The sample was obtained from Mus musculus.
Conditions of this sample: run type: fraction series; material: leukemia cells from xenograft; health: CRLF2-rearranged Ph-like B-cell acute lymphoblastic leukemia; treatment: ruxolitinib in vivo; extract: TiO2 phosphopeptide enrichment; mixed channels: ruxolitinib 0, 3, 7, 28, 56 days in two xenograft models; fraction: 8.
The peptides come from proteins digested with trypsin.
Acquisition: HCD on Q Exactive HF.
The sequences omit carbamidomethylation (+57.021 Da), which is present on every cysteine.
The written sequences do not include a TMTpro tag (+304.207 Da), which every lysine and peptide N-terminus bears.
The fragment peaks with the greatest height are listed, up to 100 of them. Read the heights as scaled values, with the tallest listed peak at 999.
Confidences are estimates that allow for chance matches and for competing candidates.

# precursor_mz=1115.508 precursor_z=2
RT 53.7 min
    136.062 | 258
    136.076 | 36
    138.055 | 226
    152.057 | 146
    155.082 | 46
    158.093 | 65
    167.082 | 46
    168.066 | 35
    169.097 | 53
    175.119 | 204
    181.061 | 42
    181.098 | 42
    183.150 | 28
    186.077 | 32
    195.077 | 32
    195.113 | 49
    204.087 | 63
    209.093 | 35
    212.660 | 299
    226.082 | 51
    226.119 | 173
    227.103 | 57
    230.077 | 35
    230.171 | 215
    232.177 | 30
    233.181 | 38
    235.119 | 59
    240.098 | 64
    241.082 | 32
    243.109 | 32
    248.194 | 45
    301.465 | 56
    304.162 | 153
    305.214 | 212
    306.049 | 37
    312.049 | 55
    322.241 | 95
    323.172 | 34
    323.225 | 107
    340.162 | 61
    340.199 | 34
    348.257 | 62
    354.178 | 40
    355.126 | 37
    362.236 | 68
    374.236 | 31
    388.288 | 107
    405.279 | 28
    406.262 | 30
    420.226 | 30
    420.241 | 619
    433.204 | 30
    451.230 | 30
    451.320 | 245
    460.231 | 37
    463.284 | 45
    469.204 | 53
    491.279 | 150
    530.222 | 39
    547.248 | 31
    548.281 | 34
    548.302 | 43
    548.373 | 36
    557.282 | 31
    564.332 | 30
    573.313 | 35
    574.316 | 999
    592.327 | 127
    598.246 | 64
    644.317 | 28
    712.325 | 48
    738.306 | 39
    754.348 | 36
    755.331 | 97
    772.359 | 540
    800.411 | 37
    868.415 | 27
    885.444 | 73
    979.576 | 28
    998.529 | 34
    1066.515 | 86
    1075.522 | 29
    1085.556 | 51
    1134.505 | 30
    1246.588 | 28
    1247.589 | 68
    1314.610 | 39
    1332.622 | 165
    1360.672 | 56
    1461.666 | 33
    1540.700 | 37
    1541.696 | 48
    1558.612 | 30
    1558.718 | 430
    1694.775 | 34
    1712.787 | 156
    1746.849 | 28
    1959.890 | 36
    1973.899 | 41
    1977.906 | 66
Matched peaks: y1 +R = 175.119 | y2 +E = 304.162 | y3 +E = 433.204 | y4 +N = 547.248 | y6 +PQ = 772.359 | y7 +L = 885.444 | y8 +L = 998.529 | y9 +S = 1085.556 | y11 +SC = 1332.622 | y12 +E = 1461.666 | y13 +P = 1558.718 | b1 +D = 420.241 | b2 +A = 491.279 | y1-NH3 = 158.093 | y4-NH3 = 530.222 | y6-H2O = 754.348 | y6-NH3 = 755.331 | y7-NH3 = 868.415 | y11-H2O = 1314.610 | y13-H2O = 1540.700 | y13-NH3 = 1541.696 | y15-H3PO4 = 1712.787 | b3-H3PO4 = 574.316 | b5-H3PO4 = 800.411 | b8-H3PO4 = 1134.505 | b9-H3PO4 = 1247.589 | b10-H3PO4 = 1360.672 | a2 = 463.284 | prec-H3PO4^2+ = 1066.515 | internal PE-H2O = 209.093 | internal PQ = 226.119 | internal PE = 227.103 | internal QN = 243.109 | internal PQN = 340.162 | internal PQNE = 469.204 | internal PQNEE = 598.246 | tag ion = 305.214
Leading candidate: DAT[Phospho]PESCSLLPQNEER - 0.99
PTMs: phosphorylation on T3
Formula: C82[13C]7H146N23[15N]2O37PS
Bond coverage: 13 of 15
From protein: Nuclear autoantigen Sp-100 (Sp100, O35892)
Protein positions: 207-222
Taxon: Mus musculus
Precursor neutral mass: 2229.001 Da